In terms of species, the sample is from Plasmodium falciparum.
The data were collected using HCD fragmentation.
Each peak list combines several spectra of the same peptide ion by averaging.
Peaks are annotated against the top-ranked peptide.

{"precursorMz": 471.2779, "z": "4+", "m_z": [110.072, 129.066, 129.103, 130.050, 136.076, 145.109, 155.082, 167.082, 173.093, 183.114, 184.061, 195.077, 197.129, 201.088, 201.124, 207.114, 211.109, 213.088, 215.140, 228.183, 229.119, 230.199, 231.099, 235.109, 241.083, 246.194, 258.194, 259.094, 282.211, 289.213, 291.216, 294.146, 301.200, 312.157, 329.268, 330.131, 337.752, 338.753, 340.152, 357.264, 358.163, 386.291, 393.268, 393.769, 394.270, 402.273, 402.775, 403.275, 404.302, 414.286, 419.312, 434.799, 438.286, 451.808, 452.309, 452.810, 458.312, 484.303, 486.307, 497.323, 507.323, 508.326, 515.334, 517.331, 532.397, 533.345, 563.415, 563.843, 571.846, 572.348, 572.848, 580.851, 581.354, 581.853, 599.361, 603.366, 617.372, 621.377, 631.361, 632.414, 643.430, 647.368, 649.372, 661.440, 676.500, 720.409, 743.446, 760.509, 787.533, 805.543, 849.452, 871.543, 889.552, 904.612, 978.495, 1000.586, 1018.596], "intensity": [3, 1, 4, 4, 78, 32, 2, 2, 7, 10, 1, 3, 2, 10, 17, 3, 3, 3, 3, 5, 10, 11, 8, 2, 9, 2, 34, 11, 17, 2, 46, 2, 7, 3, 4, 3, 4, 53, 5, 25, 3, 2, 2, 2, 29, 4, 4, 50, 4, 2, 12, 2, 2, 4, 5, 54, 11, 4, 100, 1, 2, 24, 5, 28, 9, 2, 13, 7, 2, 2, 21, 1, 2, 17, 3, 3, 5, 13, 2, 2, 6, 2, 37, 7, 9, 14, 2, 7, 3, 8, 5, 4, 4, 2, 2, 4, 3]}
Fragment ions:
y1	291.216
y2	563.415
y2^2+	282.211
y3	676.500
y3^2+	338.753
y4	805.543
y4^2+	403.275
y5	904.612
y5^2+	452.810
y6^2+	517.331
y7^2+	581.853
y8^2+	617.372
b1	258.194
b2	357.264
b3	486.307
b4	649.372
b5	720.409
b6	849.452
b7	978.495
y4-18	787.533
y4-18^2+	394.270
y6-18^2+	508.326
y7-18^2+	572.848
b4-18	631.361
a1	230.199
a2	329.268
a3	458.312
a4	621.377
internal AE-28	173.093
internal AE	201.088
internal VE-28	201.124
internal YA-28	207.114
internal VE-18	211.109
internal VE	229.119
internal EE-28	231.099
internal YA	235.109
internal EE-18	241.083
internal EE	259.094
internal AEE	330.131
internal EEV-18	340.152
internal EEV	358.163
internal LK[iTRAQ4plex]	386.291
internal ELK[iTRAQ4plex]-18	497.323
internal ELK[iTRAQ4plex]	515.334
imm(Y)	136.076
cleaved tag	145.109
Rank 1: [iTRAQ4plex]-LVEYAEEVELK[iTRAQ4plex]K[iTRAQ4plex]
Probability correct: 0.99
Elemental formula: C78[13C]9H144N17[15N]3O25 | Theoretical neutral mass: 1881.0825 Da